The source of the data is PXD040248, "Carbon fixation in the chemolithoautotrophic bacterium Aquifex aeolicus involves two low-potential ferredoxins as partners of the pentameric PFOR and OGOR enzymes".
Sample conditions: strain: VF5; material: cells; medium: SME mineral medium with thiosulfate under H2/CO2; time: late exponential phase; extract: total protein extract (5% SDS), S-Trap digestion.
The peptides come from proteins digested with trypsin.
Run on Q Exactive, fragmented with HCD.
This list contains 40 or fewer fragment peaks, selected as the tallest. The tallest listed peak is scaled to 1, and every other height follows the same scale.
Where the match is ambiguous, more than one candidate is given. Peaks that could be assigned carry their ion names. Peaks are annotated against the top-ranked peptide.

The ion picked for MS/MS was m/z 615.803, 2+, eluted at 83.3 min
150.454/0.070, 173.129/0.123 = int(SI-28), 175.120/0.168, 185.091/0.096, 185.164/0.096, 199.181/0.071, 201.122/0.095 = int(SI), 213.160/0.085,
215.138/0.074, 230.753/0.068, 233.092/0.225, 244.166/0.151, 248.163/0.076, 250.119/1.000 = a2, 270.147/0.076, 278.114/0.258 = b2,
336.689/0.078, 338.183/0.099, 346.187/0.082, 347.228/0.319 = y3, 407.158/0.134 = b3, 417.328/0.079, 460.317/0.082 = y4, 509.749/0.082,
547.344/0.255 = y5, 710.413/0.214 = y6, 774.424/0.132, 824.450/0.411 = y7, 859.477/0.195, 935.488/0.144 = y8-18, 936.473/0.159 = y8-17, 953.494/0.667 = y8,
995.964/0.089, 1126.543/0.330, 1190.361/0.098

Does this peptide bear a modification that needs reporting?
None.

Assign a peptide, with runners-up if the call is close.
NYENYSISLK, high

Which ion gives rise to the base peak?
What appears at m/z 250.119 is a2, namely the first 2 residues (NY), charge 1+, minus CO.

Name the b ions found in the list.
b2 and b3.